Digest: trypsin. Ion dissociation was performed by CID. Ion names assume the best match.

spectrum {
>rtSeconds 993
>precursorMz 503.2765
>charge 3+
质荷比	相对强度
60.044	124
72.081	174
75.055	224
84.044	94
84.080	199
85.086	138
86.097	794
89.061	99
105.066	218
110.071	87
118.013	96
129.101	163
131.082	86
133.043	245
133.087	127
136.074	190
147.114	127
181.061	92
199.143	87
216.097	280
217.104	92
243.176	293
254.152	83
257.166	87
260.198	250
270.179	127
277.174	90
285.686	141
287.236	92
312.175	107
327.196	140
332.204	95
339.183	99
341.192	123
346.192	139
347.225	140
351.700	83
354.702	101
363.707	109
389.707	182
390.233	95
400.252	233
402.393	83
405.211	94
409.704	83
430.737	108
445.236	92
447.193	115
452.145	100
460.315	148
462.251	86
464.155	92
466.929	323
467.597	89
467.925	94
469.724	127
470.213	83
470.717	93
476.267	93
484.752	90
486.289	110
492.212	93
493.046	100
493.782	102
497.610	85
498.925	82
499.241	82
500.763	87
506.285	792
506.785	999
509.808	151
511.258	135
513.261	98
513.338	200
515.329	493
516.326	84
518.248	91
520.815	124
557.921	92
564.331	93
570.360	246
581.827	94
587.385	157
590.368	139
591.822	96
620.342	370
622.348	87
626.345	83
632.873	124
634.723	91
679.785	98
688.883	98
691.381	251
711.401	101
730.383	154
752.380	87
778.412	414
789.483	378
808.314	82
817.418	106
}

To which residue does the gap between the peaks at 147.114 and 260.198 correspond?
Peak-to-peak difference 113.084; matches leucine or isoleucine (L/I), residue mass 113.084.

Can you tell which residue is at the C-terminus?
Lysine, written K.

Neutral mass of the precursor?
1506.808 Da, found by subtracting 1.00728 from the m/z and multiplying the difference by 3.

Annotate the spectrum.
147.114 (y(1) +K) | 260.198 (y(2) +L) | 347.225 (y(3) +S) | 460.315 (y(4) +L) | 620.342 (y(5) +C[Carbamidomethyl]) | 691.381 (y(6) +A) | 346.192 (y(6)²⁺) | 778.412 (y(7) +S) | 389.707 (y(7)²⁺) | 469.724 (y(8)²⁺ +C[Carbamidomethyl]) | 400.252 (b(4)) | 513.338 (b(5) +L) | 570.360 (b(6) +G) | 285.686 (b(6)²⁺) | 730.383 (b(7) +C[Carbamidomethyl]) | 817.418 (b(8) +S) | 129.101 (y(1)-H2O) | 277.174 (b(6)-NH3²⁺) | 60.044 (imm S) | 84.080 (imm K-NH3) | 86.097 (imm L/I) | 133.043 (imm C(cam))

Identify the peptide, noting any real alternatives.
KLASLGC[Carbamidomethyl]SAC[Carbamidomethyl]LSLK, 0.90

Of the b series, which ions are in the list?
b4, b5, b6, b7 and b8.